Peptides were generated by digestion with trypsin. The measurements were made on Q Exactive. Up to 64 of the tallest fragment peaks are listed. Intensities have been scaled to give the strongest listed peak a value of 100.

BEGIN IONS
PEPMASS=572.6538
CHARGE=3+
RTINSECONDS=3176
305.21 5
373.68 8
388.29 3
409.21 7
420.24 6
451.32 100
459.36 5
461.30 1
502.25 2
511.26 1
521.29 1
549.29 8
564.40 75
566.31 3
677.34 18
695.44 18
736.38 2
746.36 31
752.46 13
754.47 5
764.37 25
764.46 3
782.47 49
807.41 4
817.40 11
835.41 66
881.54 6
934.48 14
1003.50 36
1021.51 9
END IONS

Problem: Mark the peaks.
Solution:
451.32  y(1)+ +K[TMTpro]
564.40  y(2)+ +L
695.44  y(3)+ +M
782.47  y(4)+ +S
881.54  y(5)+ +V
420.24  b(1)+ +[TMTpro]-D
549.29  b(2)+ +E
677.34  b(3)+ +Q
764.37  b(4)+ +S
835.41  b(5)+ +A
934.48  b(6)+ +V
1021.51  b(7)+ +S
764.46  y(4)-H2O+
746.36  b(4)-H2O+
817.40  b(5)-H2O+
1003.50  b(7)-H2O+
521.29  a(2)+
736.38  a(4)+
807.41  a(5)+
305.21  whole tag

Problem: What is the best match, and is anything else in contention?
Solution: [TMTpro]-DEQSAVSMLK[TMTpro] (confidence 99%)

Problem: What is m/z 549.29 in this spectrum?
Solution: That's b(2)+ at m/z 549.29, in other words the first 2 residues (DE), charge 1+.

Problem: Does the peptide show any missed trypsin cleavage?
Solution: None present.

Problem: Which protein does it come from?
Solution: Spectrin beta chain, non-erythrocytic 1 (SPTBN1, Q01082), residues 1623 to 1632.

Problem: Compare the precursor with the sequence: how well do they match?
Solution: Using the theoretical m/z of 572.6546, one obtains an error of -1.5 ppm.